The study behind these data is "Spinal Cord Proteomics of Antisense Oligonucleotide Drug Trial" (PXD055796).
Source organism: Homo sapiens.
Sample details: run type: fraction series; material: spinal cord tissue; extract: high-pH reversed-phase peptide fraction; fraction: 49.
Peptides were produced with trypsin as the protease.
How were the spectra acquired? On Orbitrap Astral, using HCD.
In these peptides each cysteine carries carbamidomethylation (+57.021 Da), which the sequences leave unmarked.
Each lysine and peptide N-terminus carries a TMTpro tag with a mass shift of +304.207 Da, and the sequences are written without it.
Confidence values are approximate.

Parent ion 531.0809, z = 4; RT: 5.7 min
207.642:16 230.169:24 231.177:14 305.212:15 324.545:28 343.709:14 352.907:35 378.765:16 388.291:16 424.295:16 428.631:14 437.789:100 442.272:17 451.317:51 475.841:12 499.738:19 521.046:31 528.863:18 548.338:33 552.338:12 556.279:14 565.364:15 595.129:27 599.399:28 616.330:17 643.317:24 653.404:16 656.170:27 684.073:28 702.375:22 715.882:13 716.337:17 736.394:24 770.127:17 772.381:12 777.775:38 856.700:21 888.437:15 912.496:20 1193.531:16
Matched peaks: b2++ (437.789); y1 (451.317); y2-NH3 (548.338); b5++ (599.399); b3+++ (324.545); b1 (442.272); cleaved tag (305.212); y2 (565.364); PLLID internal (552.338)
Best hit: HKPLLIDMNK, 0.99
Chemical formula: C78[13C]21H168N18[15N]6O23S | Precursor error: -0.8 ppm | Explained intensity: 33% | Backbone bonds with an ion: 6 of 9 | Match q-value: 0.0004 | From protein: Plectin (PLEC, Q15149) | Observed mass: 2120.294 Da